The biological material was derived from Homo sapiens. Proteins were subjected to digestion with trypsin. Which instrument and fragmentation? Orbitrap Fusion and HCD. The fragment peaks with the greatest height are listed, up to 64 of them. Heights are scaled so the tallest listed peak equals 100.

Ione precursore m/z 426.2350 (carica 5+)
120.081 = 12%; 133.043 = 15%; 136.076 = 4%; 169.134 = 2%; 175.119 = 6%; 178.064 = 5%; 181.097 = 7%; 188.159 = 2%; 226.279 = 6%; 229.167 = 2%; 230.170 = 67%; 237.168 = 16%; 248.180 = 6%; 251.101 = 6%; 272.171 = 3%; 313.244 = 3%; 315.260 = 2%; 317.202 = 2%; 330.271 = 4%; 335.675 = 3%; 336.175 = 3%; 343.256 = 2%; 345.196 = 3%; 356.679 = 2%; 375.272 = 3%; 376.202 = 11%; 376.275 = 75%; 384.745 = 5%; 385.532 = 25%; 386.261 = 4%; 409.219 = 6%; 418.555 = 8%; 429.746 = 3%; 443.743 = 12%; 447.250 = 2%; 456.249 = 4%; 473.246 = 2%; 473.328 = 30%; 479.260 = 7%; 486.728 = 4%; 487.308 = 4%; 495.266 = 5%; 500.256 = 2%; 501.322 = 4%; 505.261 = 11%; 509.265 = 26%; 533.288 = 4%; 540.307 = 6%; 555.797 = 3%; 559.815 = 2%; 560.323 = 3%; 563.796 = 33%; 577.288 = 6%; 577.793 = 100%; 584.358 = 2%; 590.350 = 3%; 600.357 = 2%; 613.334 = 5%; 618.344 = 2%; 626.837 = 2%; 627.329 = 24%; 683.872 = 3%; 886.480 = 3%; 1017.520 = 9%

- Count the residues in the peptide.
  Residues: 13.

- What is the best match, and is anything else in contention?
  [TMT6plex]-ERLEEMHVLC[Carbamidomethyl]QPK[TMT6plex], 98%

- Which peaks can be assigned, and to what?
  577.793  b7 2+
376.275  y1
230.170  whole tag
473.328  y2
509.265  b6 2+
385.532  b7 3+
627.329  b8 2+
237.168  y2 2+
133.043  Imm-C(cam)
443.743  b5 2+
1017.520  b6
418.555  b8 3+
456.249  b9 3+
886.480  b5
683.872  b9 2+
584.358  y3-NH3
500.256  b6-H2O 2+

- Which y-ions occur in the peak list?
  y1 and y2.